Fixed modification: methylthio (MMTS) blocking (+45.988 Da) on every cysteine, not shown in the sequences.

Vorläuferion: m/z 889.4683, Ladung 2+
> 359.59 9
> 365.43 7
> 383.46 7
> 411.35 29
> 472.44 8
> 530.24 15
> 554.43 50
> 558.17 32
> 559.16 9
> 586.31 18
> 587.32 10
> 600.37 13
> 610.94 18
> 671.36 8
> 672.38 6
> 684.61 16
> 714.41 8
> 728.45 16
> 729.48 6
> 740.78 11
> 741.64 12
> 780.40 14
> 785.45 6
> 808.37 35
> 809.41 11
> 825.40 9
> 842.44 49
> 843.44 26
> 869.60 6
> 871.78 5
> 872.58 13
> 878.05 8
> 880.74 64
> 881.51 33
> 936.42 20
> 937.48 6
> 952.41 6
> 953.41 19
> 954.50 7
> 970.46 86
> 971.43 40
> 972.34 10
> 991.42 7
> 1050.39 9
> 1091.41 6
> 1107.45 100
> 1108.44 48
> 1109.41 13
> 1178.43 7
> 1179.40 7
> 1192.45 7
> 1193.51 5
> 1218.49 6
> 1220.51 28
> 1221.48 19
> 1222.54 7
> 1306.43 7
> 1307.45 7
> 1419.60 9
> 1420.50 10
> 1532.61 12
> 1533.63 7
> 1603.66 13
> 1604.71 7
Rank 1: (-17.03)-QGELFLHQNQQLLAR - almost certain
PTMs: cyclisation to pyroglutamate on the N-terminus; Elemental formula: C79H124N24O23; Calculated mass: 1776.9271 Da; Error: -2.8 ppm; Cleavages seen: 12 of 14; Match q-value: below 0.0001; Observed mass: 1776.922 Da; Stretches of unproven order: Q1-E3
Assigned peaks: 472.44 -> y4; 600.37 -> y5 +Q; 728.45 -> y6 +Q; 842.44 -> y7 +N; 970.46 -> y8 +Q; 1107.45 -> y9 +H; 554.43 -> y9++; 1220.51 -> y10 +L; 610.94 -> y10++; 684.61 -> y11++ +F; 740.78 -> y12++ +L; 558.17 -> b5; 671.36 -> b6 +L; 808.37 -> b7 +H; 936.42 -> b8 +Q; 1050.39 -> b9 +N; 1178.43 -> b10 +Q; 1306.43 -> b11 +Q; 1419.60 -> b12 +L; 1532.61 -> b13 +L; 1603.66 -> b14 +A; 825.40 -> y7-NH3; 952.41 -> y8-H2O; 953.41 -> y8-NH3; 530.24 -> a5; 880.74 -> precursor-H2O++; 559.16 -> b5 isotope; 729.48 -> y6 isotope; 809.41 -> b7 isotope; 843.44 -> y7 isotope; 937.48 -> b8 isotope; 954.50 -> y8-NH3 isotope; 971.43 -> y8 isotope; 1108.44 -> y9 isotope; 1221.48 -> y10 isotope; 1307.45 -> b11 isotope; 1420.50 -> b12 isotope; 1533.63 -> b13 isotope; 1604.71 -> b14 isotope

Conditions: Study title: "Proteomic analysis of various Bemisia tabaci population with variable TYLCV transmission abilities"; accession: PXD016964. The sample analysed here came from Bemisia tabaci. Recorded for this sample: material: whole adult insects; medium: cotton seedlings. Protease used: trypsin. Tandem mass spectra were obtained on LTQ Orbitrap Velos. Fragments were measured at unit resolution, so match them within 0.5 m/z.